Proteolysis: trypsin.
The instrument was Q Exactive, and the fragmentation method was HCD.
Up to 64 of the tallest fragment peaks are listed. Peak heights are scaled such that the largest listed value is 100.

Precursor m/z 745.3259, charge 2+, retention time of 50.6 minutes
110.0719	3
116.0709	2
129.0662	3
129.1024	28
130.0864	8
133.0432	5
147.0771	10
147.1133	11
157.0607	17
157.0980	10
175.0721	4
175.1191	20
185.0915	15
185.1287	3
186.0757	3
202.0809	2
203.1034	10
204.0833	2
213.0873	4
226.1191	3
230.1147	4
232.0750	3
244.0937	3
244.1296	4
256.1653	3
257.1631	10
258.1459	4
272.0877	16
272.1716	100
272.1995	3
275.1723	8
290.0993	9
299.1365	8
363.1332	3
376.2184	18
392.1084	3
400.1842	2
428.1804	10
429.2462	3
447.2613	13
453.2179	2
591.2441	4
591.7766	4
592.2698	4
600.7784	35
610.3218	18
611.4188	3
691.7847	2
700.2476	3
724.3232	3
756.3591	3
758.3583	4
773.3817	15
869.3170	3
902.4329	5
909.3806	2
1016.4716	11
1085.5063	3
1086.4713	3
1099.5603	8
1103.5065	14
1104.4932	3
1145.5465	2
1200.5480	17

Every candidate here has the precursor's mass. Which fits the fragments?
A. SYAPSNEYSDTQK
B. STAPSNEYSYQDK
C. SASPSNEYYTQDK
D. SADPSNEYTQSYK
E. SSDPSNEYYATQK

The answer is E.

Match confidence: 99%
What each peak is: 147.11 [y1], 275.17 [y2], 376.22 [y3], 447.26 [y4], 610.32 [y5], 773.38 [y6], 902.43 [y7], 1016.47 [y8], 1103.51 [y9], 1200.55 [y10], 600.78 [y10++], 175.07 [b2], 290.10 [b3], 129.10 [y1-H2O], 130.09 [y1-NH3], 257.16 [y2-H2O], 258.15 [y2-NH3], 429.25 [y4-H2O], 756.36 [y6-NH3], 1085.51 [y9-H2O], 1086.47 [y9-NH3], 591.78 [y10-H2O++], 592.27 [y10-NH3++], 157.06 [b2-H2O], 272.09 [b3-H2O], 700.25 [b7-NH3], 147.08 [a2], 157.10 [PS-CO internal], 185.09 [PS internal], 202.08 [SN internal], 213.09 [DP internal], 230.11 [TQ internal], 244.09 [NE internal], 299.14 [PSN internal], 428.18 [PSNE internal], 591.24 [PSNEY internal]